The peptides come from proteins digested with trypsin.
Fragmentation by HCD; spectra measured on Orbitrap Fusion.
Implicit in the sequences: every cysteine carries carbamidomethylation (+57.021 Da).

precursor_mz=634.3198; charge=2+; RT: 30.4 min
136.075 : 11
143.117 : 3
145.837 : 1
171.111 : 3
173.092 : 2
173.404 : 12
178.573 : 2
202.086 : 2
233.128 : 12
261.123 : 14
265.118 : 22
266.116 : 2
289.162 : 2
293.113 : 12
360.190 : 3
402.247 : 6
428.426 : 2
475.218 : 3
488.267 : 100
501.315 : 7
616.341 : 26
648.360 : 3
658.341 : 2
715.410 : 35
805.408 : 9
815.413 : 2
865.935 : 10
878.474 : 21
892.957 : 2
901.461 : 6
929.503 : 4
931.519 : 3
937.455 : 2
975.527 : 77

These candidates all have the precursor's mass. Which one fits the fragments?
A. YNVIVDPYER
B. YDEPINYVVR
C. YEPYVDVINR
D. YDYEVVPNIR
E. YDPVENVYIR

YEPYVDVINR, candidate C. Totals of matched b and y ions: 0 for A, 0 for B, 9 for C, 1 for D and 1 for E.

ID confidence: 99%
Peaks accounted for:
immonium Y	136.075
int. PY-CO	233.128
int. PY	261.123
a2	265.118
y2	289.162
b2	293.113
int. PYV	360.190
y3	402.247
int. PYVD	475.218
y8^2	488.267
y4	501.315
y5	616.341
y6	715.410
y7	878.474
y8	975.527